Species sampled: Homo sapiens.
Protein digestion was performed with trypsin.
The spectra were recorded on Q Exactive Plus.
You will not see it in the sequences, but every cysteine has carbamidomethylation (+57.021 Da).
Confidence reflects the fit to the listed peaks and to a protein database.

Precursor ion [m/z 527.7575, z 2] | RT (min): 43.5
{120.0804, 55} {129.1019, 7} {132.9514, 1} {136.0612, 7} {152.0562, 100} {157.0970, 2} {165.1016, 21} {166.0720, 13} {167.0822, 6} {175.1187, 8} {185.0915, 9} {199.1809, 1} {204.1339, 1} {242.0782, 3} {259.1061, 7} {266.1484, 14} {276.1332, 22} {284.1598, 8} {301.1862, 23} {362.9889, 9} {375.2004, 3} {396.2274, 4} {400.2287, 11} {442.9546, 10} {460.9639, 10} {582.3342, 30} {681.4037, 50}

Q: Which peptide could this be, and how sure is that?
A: FQVIS[Phospho]PQR (98%)

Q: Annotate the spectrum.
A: immonium F 120.0804; y1 175.1187; b2-NH3 259.1061; b2 276.1332; b3 375.2004; y3 400.2287; y5-H3PO4 582.3342; y6-H3PO4 681.4037

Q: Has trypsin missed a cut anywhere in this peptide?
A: No missed cleavages.

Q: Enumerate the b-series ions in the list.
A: b2 and b3.

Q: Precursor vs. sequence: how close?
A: The calculated m/z equals 527.7577; accordingly, the error equals -0.4 ppm.

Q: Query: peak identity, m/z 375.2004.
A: The peak at m/z 375.2004 is b3: the first 3 residues (FQV), charge 1+.